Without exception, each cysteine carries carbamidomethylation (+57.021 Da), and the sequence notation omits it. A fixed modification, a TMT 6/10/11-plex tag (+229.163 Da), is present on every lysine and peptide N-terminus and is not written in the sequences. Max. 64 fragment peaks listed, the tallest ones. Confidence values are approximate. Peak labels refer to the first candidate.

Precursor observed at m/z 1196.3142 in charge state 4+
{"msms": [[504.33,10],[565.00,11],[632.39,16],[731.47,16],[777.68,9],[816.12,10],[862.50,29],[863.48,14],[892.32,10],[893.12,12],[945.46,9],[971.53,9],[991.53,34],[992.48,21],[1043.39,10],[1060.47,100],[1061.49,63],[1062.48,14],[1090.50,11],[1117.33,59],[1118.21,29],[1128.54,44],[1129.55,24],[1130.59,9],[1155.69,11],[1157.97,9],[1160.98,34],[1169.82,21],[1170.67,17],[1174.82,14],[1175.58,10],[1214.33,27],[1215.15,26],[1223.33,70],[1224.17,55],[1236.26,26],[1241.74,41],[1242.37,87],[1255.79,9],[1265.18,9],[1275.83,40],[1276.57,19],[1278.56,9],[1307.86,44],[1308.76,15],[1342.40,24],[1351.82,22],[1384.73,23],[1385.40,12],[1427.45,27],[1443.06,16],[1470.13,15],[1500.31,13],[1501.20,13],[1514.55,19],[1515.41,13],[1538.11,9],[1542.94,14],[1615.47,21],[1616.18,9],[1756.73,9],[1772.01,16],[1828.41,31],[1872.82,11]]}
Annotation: {"504.33": "y2", "565.00": "y7++", "632.39": "y3", "731.47": "y4", "862.50": "y5", "863.48": "y5 isotope", "945.46": "b6", "991.53": "y6", "992.48": "y6 isotope", "1043.39": "b7-NH3", "1060.47": "b7", "1061.49": "b7 isotope", "1090.50": "y26+++", "1117.33": "y17++", "1128.54": "y7", "1160.98": "b18-H2O++ or b18-NH3++", "1169.82": "b18++", "1174.82": "y18++", "1223.33": "y19++", "1241.74": "y8", "1275.83": "b20++", "1307.86": "b32+++", "1342.40": "y21++", "1443.06": "b23++ or y35+++", "1500.31": "b24++", "1514.55": "b11", "1515.41": "b11 isotope", "1615.47": "b26++", "1756.73": "b13 or y28++"}
Best candidate: NLNMENDPNNEEIDEVTHPN(+0.98)GNYDTELQALHEMVQQK
Reliability: 0.90
Mods: deamidation on N20
Intensity explained: 56%
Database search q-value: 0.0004
Taxon: Homo sapiens
Order not fixed by the main ion series: N1-N6, P8-E11, E12-V16, T17-H18, G21-D24, T25-E26, L27-A29, Q36-K37

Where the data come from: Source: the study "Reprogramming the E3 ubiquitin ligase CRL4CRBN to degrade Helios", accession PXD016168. The sample derives from Homo sapiens. Experimental condition: run type: fraction series; strain: Jurkat; material: cells; health: T-cell acute lymphoblastic leukemia cell line; time: 4 hours; tmt channels: vehicle (DMSO) x3, ALV1 1 µM, ALV2 1 µM; fraction: 5. Digestion protease: trypsin. For these measurements the instrument was Orbitrap Fusion Lumos and fragmentation was done by CID. Fragment m/z values are accurate only to about 0.5.